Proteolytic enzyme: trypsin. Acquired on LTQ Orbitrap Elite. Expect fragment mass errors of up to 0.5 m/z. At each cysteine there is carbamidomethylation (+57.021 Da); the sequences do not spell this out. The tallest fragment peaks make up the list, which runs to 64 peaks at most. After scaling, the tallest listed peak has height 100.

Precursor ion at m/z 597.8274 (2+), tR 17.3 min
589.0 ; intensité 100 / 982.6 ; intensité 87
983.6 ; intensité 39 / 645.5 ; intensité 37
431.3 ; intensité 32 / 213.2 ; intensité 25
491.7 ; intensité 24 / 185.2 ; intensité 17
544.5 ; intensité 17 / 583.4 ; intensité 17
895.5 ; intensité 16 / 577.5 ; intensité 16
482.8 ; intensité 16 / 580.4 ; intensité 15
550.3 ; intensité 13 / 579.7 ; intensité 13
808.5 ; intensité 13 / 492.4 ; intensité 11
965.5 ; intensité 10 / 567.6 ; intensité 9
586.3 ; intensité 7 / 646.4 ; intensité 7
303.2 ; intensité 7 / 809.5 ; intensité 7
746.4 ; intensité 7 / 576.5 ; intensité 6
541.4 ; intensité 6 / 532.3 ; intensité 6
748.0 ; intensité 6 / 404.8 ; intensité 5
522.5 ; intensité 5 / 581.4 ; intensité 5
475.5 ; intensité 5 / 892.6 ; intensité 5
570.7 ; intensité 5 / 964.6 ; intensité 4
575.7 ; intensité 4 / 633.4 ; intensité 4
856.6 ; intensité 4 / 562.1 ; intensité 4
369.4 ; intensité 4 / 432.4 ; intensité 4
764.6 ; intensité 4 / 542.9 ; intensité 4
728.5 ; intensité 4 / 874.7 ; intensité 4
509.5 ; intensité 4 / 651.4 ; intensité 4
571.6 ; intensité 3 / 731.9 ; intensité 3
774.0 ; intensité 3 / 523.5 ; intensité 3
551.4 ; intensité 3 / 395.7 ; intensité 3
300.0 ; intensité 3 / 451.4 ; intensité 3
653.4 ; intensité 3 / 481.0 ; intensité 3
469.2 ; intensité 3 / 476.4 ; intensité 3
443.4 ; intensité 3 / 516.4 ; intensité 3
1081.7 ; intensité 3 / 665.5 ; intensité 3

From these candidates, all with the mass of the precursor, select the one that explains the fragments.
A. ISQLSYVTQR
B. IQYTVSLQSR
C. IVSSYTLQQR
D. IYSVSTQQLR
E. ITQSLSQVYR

IVSSYTLQQR (C).

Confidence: almost certain
Ions assigned: 185.2 (a2), 213.2 (b2), 303.2 (y2), 369.4 (b4-18), 404.8 (y6^2), 431.3 (y3), 432.4 (y3 iso1), 482.8 (y8-18^2), 491.7 (y8^2), 541.4 (y9^2), 544.5 (y4), 550.3 (b5), 551.4 (b5 iso1), 589.0 (precursor-18^2), 633.4 (b6-18), 645.5 (y5), 646.4 (y5 iso1), 651.4 (b6), 764.6 (b7), 808.5 (y6), 809.5 (y6 iso1), 892.6 (b8), 895.5 (y7), 964.6 (y8-18), 965.5 (y8-17), 982.6 (y8), 983.6 (y8 iso1), 1081.7 (y9)